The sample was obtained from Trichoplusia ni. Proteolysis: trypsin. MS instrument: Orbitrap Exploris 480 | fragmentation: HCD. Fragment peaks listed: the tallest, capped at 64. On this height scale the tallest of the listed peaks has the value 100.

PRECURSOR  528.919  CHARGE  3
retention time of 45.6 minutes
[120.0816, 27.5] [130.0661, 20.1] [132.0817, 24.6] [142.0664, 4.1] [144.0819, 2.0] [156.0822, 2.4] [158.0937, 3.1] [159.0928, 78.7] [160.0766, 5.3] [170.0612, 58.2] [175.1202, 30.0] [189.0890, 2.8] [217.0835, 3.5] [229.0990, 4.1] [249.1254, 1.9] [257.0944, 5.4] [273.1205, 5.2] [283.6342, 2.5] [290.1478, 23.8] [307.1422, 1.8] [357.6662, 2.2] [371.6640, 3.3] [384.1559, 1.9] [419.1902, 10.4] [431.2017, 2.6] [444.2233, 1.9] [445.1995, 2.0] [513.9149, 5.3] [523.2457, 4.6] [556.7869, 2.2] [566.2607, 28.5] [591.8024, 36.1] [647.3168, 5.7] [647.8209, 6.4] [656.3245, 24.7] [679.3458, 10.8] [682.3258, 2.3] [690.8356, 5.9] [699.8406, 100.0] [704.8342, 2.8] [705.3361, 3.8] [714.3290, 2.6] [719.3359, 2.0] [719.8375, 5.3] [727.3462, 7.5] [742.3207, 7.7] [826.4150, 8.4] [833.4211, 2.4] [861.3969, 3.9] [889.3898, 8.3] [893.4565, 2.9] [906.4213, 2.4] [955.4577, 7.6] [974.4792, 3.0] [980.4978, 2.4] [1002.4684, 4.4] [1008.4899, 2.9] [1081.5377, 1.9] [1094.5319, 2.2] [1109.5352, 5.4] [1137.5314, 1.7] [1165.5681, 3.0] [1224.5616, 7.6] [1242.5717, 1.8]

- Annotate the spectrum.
  120.0816 immonium F
158.0937 y1-NH3+
159.0928 immonium W
175.1202 y1+
189.0890 int. SE-CO
217.0835 int. SE
273.1205 y2-NH3+
283.6342 y4++
290.1478 y2+
307.1422 b5-NH3++
371.6640 b6-NH3++
419.1902 y3+
444.2233 int. SEAR
445.1995 b7-NH3++
523.2457 parent-NH3+++
566.2607 y4+
591.8024 y9++
647.3168 y10-H2O++
647.8209 y10-H2O++ 13C
656.3245 y10++
679.3458 y5+
690.8356 y11-H2O++
699.8406 y11++
742.3207 b6-NH3+
826.4150 y6+
889.3898 b7-NH3+
906.4213 b7+
955.4577 y7+
1002.4684 b8-NH3+
1094.5319 y8-NH3+
1165.5681 y9-NH3+

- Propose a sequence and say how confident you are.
  WSEAREFLFEDR
Reliability: 0.99

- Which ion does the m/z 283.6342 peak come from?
  m/z 283.6342 is identified as y4++, representing the last 4 residues (FEDR), charge 2+.

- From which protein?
  Uncharacterized protein LOC113496134 (LOC113496134, A0A7E5VRY9), residues 573 to 584.

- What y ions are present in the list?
  y1, y2, y3, y4, y5, y6, y7, y9, y10 and y11.